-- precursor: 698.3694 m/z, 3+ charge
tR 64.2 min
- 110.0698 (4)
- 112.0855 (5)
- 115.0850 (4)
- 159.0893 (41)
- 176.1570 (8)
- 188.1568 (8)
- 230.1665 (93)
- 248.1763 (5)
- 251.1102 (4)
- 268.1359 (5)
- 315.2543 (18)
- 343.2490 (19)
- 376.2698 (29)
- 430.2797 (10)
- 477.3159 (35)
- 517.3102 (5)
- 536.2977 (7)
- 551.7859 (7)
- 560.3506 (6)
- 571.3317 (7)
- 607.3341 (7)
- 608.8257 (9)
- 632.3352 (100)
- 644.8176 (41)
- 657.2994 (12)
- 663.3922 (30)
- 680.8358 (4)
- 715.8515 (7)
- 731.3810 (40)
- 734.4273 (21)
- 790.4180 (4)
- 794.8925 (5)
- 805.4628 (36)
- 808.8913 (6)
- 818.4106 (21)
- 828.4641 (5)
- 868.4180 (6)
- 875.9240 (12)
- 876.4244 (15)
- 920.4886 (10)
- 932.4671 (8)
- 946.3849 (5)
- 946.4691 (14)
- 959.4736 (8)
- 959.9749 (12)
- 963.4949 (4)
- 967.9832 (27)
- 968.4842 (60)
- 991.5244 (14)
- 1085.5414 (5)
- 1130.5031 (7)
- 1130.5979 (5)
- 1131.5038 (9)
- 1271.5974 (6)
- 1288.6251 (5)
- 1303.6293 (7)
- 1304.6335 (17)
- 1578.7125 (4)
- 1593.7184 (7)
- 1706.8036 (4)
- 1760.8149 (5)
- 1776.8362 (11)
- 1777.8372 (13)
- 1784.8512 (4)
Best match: [TMT6plex]-ISSDWQRADAAWTK[TMT6plex]
Est. probability: 99%
Error: -11.6 ppm
Bond coverage: 13 of 13
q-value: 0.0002
Assigned peaks: 632.34 b4+; 230.17 tag ion; 159.09 imm. W; 644.82 b9++; 731.38 y10++; 805.46 y5+; 477.32 y2+; 663.39 y3+; 376.27 y1+; 818.41 b5+; 734.43 y4+; 343.25 b1+; 315.25 a1+; 876.42 y13++ isotope; 946.47 b6+; 991.52 y7+; 875.92 y13++; 920.49 y6+; 430.28 b2+; 551.79 b7++; 715.85 b11++; 808.89 b12++; 1271.60 b9-NH3+; 1085.54 b7-NH3+; 1288.63 b9+; 1130.60 y8-NH3+; 517.31 b3+; 112.09 imm. R-NH3; 790.42 a5+

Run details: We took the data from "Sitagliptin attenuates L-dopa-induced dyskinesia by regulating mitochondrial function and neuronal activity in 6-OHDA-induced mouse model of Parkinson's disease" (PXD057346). organism=Mus musculus. Conditions of this sample: run type: fraction series; material: striatum; mixed conditions: vehicle + L-dopa and sitagliptin + L-dopa; fraction: fraction 09. Cleavage enzyme: trypsin. Spectra were recorded on Orbitrap Exploris 240 using HCD fragmentation.